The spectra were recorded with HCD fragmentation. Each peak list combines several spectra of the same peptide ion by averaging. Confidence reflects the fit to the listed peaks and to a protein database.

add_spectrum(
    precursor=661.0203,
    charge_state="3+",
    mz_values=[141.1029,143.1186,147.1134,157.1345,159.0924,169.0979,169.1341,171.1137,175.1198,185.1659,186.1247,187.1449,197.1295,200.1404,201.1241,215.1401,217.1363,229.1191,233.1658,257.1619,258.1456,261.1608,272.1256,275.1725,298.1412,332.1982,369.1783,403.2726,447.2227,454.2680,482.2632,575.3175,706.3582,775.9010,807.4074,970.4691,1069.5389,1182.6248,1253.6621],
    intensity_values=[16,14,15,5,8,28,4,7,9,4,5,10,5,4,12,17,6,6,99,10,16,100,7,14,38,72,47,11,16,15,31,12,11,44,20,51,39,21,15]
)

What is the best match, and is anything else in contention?
FLAVPAEALVYTMKGDQK, very strong

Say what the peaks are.
internal PA-CO: 141.10
internal AV-CO: 143.12
y1: 147.11
internal PA: 169.10
internal VP-CO: 169.13
internal AV: 171.11
internal KG: 186.12
internal VP: 197.13
a2: 233.17
y2-H2O: 257.16
y2-NH3: 258.15
b2: 261.16
internal AEA: 272.13
y2: 275.17
internal PAE: 298.14
b3: 332.20
internal PAEA: 369.18
y4: 447.22
internal PAEAL: 482.26
y5: 575.32
y6: 706.36
y14++: 775.90
y7: 807.41
y8: 970.47
y9: 1069.54
y10: 1182.62
y11: 1253.66

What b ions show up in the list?
b2 and b3.

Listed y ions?
y1, y2, y4, y5, y6, y7, y8, y9, y10, y11 and y14.

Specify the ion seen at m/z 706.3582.
m/z 706.3582, ion y6, the last 6 residues (MKGDQK), charge 1+.

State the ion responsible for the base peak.
It is b2 at m/z 261.1608: the first 2 residues (FL), charge 1+.